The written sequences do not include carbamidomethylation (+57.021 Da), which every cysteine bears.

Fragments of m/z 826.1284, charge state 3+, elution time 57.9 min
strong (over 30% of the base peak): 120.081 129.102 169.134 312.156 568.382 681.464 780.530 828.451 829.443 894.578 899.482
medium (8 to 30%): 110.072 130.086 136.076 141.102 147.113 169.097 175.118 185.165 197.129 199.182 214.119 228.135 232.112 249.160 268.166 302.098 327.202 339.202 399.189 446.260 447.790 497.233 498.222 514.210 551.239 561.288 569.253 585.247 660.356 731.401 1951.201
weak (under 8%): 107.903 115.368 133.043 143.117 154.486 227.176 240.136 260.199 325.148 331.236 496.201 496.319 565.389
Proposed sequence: KVQVLIVNPVDSDAVAPAVN[Deamidated]DAIK
Estimated confidence: very strong
PTMs: deamidation on N20
Chemical formula: C110H186N28O36
Theoretical neutral mass: 2475.3585 Da
Intensity explained: 76%
Backbone bonds with an ion: 14 of 23
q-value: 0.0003
Precursor neutral mass: 2475.363 Da
Order not shown by the fragments: K1-L5, V10-V15
Ion assignments:
894.578  b8
828.451  y8
681.464  b6
780.530  b7
169.134  internal-PV-CO
312.156  internal-PVD
568.382  b5
129.102  y1-H2O
899.482  y9
169.097  internal-AP
147.113  y1
561.288  y5
446.260  y4
327.202  internal-VQV
228.135  internal-VQ
302.098  internal-N[Deamidated]DA
660.356  y6
569.253  internal-PAVN[Deamidated]DA
214.119  internal-VN
447.790  b8²⁺
339.202  b3-NH3
199.182  internal-LI-CO
141.102  internal-AP-CO
268.166  internal-VAP
498.222  internal-PAVN[Deamidated]D
197.129  internal-PV
731.401  y7
130.086  y1-NH3
399.189  internal-PVDS
227.176  internal-LI
331.236  y3
496.319  b9²⁺
260.199  y2
240.136  internal-APA

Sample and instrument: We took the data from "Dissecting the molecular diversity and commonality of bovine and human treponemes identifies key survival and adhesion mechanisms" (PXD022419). Conditions of this sample: material: cell pellet. The proteins were cleaved with trypsin. Acquisition instrument: Q Exactive.